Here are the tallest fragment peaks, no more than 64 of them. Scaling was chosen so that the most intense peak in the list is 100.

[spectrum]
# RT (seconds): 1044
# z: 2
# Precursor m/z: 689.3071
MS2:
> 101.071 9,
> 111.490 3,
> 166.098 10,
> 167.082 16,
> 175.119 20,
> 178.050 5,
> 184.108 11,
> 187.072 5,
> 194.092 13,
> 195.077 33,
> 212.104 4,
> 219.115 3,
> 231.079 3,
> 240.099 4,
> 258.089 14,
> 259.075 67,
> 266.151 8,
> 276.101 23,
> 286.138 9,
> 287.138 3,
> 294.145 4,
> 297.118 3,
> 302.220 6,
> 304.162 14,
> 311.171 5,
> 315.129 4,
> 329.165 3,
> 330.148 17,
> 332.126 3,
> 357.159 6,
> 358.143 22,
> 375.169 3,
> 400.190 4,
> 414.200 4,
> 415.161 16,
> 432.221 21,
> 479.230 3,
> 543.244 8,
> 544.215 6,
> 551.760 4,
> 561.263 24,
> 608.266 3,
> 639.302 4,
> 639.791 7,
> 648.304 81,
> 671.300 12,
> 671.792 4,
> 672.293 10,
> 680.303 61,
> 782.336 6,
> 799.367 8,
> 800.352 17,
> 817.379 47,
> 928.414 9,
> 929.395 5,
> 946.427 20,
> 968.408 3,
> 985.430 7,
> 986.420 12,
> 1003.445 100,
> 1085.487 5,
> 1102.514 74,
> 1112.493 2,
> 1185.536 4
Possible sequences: {"QM[+15.9949]VGEQQEQER": "very high, 99%"}
Elemental formula: C53H88N18O23S | Error: +0.4 ppm | Intensity explained: 70% | Order not fixed by the main ion series: Q1-M2
Peaks accounted for: 101.071 = a1, 175.119 = y1, 187.072 = int(GE), 212.104 = b2-CH4SO, 258.089 = b2-H2O, 259.075 = b2-NH3, 276.101 = b2, 286.138 = int(VGE), 287.138 = y2-NH3, 297.118 = int(GEQ-H2O), 304.162 = y2, 311.171 = b3-CH4SO, 315.129 = int(GEQ), 357.159 = b3-H2O, 358.143 = b3-NH3, 375.169 = b3, 400.190 = y6-H2O++, 414.200 = int(VGEQ), 415.161 = b4-NH3, 432.221 = y3, 551.760 = y9++, 561.263 = y4, 672.293 = y5-NH3, 680.303 = precursor-H2O++, 799.367 = y6-H2O, 800.352 = y6-NH3, 817.379 = y6, 928.414 = y7-H2O, 929.395 = y7-NH3, 946.427 = y7, 985.430 = y8-H2O, 986.420 = y8-NH3, 1003.445 = y8, 1085.487 = y9-NH3, 1102.514 = y9

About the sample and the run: The material is from Ursus arctos arctos. Sample conditions: material: blood plasma (EDTA); extract: 50K MWCO filter permeate. The digest was prepared with trypsin. The mass spectrometer used was Q Exactive HF, with HCD as the fragmentation method.